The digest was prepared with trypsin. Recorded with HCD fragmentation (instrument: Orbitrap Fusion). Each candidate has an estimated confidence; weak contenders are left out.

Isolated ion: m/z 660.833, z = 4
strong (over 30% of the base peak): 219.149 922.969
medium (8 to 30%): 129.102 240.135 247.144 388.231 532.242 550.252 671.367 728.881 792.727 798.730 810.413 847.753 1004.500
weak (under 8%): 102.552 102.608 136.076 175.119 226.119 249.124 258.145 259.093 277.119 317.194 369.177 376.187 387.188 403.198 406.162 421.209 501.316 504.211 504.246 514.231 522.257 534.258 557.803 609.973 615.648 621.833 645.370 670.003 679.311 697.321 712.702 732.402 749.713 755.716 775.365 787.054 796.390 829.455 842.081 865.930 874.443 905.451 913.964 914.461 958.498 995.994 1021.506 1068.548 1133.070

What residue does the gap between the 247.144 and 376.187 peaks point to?
They sit 129.043 apart, and that matches glutamate (E) (residue mass 129.043).

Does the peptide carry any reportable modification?
No modifications to list.

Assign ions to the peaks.
175.12 y1, 317.19 y3, 388.23 y4, 501.32 y5, 645.37 y7, 732.40 y8, 829.46 y9, 958.50 y10, 557.80 y11^2, 621.83 y12^2, 671.37 y13^2, 728.88 y14^2, 810.41 y15^2, 874.44 y16^2, 922.97 y17^2, 615.65 y17^3, 1004.50 y18^2, 670.00 y18^3, 1068.55 y19^2, 712.70 y19^3, 1133.07 y20^2, 755.72 y20^3, 798.73 y21^3, 847.75 y22^3, 247.14 b2, 376.19 b3, 796.39 b6, 1021.51 b8, 865.93 y16-NH3^2, 913.96 y17-H2O^2, 914.46 y17-NH3^2, 995.99 y18-NH3^2, 219.15 a2, 226.12 PQ internal, 240.14 EK-H2O internal, 249.12 FE-CO internal, 258.15 EK internal, 259.09 EE internal, 277.12 FE internal, 369.18 EEK-H2O internal, 387.19 EEK internal, 403.20 EKY-H2O internal, 406.16 FEE internal, 421.21 EKY internal, 504.21 PQYD internal, 534.26 FEEK internal, 550.25 EEKY internal, 136.08 immonium Y

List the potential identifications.
VFEEKYPQYDVQREPSGSIAAAR
Certainty: 0.99

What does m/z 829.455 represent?
The signal at m/z 829.455 corresponds to y9, namely the last 9 residues (PSGSIAAAR), charge 1+.